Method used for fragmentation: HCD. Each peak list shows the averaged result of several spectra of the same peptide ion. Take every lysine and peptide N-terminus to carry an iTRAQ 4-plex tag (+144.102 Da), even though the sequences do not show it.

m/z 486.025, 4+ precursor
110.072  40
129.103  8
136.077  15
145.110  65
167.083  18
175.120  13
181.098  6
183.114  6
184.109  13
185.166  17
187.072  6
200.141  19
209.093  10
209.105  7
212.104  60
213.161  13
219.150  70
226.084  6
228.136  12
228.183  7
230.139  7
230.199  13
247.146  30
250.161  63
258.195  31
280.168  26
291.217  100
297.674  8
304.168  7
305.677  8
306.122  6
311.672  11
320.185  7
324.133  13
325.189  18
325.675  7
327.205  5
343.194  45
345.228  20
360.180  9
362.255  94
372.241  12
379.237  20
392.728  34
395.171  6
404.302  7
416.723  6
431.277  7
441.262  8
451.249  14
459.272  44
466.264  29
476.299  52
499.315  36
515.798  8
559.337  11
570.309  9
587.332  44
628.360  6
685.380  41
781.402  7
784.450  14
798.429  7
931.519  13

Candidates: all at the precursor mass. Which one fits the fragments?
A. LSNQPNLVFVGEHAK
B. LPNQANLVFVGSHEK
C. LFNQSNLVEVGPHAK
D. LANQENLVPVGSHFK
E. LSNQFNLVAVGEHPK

A (LSNQPNLVFVGEHAK). b and y ion matches: 17 for A, 2 for B, 7 for C, 2 for D and 6 for E.

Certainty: 0.99
Peak annotations: 291.217 [y1+ +K]; 362.255 [y2+ +A]; 499.315 [y3+ +H]; 250.161 [y3++]; 628.360 [y4+ +E]; 685.380 [y5+ +G]; 343.194 [y5++]; 784.450 [y6+ +V]; 392.728 [y6++]; 931.519 [y7+ +F]; 466.264 [y7++]; 515.798 [y8++ +V]; 258.195 [b1+ +L]; 345.228 [b2+ +S]; 459.272 [b3+ +N]; 587.332 [b4+ +Q]; 798.429 [b6+ +PN]; 305.677 [y4-H2O++]; 441.262 [b3-H2O+]; 570.309 [b4-NH3+]; 781.402 [b6-NH3+]; 230.199 [a1+]; 431.277 [a3+]; 559.337 [a4+]; 184.109 [int PN-CO]; 185.166 [int LV-CO]; 187.072 [int GE]; 200.141 [int NL-CO]; 209.105 [int HA]; 212.104 [int PN]; 213.161 [int LV]; 219.150 [int VF-CO]; 228.136 [int NL]; 247.146 [int VF]; 304.168 [int FVG]; 306.122 [int GEH-H2O]; 324.133 [int GEH]; 325.189 [int PNL]; 327.205 [int NLV]; 395.171 [int GEHA]; 110.072 [imm H]; 145.110 [tag ion]